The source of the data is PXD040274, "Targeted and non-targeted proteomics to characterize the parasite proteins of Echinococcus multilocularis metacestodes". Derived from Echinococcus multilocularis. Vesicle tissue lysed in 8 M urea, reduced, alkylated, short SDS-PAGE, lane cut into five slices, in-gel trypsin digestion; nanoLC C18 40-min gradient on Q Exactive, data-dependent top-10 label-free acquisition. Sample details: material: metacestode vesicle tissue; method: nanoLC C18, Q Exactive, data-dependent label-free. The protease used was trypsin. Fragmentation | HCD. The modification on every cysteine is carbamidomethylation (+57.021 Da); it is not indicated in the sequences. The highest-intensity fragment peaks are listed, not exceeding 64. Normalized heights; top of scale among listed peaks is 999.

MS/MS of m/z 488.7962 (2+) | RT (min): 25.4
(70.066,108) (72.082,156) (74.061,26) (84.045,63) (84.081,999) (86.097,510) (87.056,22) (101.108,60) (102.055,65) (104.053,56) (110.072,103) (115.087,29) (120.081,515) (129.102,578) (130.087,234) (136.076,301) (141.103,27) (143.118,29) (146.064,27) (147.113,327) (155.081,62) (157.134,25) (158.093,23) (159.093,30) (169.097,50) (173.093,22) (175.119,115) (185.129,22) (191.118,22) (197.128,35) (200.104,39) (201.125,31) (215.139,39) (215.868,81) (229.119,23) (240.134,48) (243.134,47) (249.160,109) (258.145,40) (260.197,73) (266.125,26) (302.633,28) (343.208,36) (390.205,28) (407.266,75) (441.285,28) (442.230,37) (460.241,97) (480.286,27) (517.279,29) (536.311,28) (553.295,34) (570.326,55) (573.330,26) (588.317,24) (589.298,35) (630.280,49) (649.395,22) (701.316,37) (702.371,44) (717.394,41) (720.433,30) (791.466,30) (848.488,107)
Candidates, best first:
1. KGAALEFLK (99%)
Molecular formula: C46H77N11O12
Calculated monoisotopic mass: 975.5753 Da
Precursor error: +2.6 ppm
Explained intensity: 66%
Bond coverage: 8 of 8
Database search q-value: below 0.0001
Protein: Stress-induced-phosphoprotein 1 (EmuJ_000264900, A0A087W2F4)
Protein's organism: Echinococcus multilocularis
Precursor neutral mass: 975.578 Da
Residues whose order the peaks leave open: none
Fragment annotation:
84.045  Imm-E-H2O
84.081  Imm-K-NH3
86.097  Imm-L/I
101.108  a1
102.055  Imm-E
120.081  Imm-F
129.102  y1-H2O
130.087  y1-NH3
147.113  y1
169.097  b2-NH3
200.104  int GAA
240.134  b3-NH3
260.197  y2
390.205  int LEF
407.266  y3
441.285  b5
480.286  precursor-NH3++
536.311  y4
553.295  b6-NH3
570.326  b6
649.395  y5
717.394  b7
720.433  y6
791.466  y7
848.488  y8